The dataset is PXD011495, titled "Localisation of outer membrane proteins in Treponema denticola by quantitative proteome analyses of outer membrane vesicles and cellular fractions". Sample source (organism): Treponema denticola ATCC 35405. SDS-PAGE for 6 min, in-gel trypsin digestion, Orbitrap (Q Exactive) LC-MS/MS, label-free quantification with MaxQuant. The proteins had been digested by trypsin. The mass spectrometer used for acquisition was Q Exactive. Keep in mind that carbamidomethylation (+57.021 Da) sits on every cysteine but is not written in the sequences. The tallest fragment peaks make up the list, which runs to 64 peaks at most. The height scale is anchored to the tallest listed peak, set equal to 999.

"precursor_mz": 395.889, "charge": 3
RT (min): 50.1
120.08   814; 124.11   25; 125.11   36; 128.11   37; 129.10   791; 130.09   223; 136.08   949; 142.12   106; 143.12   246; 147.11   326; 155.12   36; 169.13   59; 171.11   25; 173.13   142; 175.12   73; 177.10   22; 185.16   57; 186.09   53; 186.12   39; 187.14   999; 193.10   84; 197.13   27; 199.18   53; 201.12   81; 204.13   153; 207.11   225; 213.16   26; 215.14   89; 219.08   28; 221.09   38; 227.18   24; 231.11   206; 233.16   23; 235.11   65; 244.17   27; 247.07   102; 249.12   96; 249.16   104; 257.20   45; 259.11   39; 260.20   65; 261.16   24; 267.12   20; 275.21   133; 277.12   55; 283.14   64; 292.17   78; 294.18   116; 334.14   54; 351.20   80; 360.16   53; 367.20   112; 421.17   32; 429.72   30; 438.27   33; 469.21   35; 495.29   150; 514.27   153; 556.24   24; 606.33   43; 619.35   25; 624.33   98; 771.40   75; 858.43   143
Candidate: TILSFEGYKK
Assignment confidence: very high, 99%
Monoisotopic mass: 1184.6441 Da
Source protein: ATPase family protein (TDE_0229, Q73R62)
Residues: 131-140
Precursor neutral mass: 1184.645 Da
Fragment matches: 120.08 = F immonium, 129.10 = y1-H2O, 130.09 = y1-NH3, 136.08 = Y immonium, 147.11 = y1, 173.13 = int LS-CO, 187.14 = a2, 193.10 = int GY-CO, 197.13 = b2-H2O, 199.18 = int IL-CO, 201.12 = int LS, 207.11 = int SF-CO, 215.14 = b2, 221.09 = int GY, 227.18 = int IL, 235.11 = int SF, 249.12 = int FE-CO, 257.20 = y2-H2O, 259.11 = int FE-H2O, 275.21 = y2, 277.12 = int FE, 292.17 = int YK, 334.14 = int FEG, 421.17 = int SFEG, 429.72 = y7++, 438.27 = y3, 495.29 = y4, 606.33 = y5-H2O, 624.33 = y5, 771.40 = y6, 858.43 = y7